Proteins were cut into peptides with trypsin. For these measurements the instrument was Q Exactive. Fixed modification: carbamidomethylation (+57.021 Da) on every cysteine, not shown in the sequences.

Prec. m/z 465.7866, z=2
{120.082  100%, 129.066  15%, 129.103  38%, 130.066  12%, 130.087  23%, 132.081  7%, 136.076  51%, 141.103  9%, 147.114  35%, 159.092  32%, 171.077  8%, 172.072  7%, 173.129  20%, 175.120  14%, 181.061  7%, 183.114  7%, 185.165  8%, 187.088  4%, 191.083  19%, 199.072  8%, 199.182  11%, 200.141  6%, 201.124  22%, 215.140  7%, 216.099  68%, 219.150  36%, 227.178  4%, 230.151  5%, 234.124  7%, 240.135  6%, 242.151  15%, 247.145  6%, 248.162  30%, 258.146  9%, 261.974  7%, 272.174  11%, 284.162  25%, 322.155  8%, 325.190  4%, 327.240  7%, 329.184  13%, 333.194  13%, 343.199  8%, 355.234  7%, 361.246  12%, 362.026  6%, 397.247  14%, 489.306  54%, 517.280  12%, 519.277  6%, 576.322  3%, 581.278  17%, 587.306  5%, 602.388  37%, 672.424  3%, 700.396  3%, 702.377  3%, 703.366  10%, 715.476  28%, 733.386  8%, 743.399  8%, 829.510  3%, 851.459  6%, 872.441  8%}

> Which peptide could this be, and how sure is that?
TNLLGALTK (99%)

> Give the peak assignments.
147.11 is y1 +K | 248.16 is y2 +T | 361.25 is y3 +L | 489.31 is y5 +GA | 602.39 is y6 +L | 715.48 is y7 +L | 216.10 is b2 +TN | 329.18 is b3 +L | 129.10 is y1-H2O | 130.09 is y1-NH3 | 230.15 is y2-H2O | 199.07 is b2-NH3 | 242.15 is int(LGA) | 343.20 is int(GALT) | 355.23 is int(LLGA)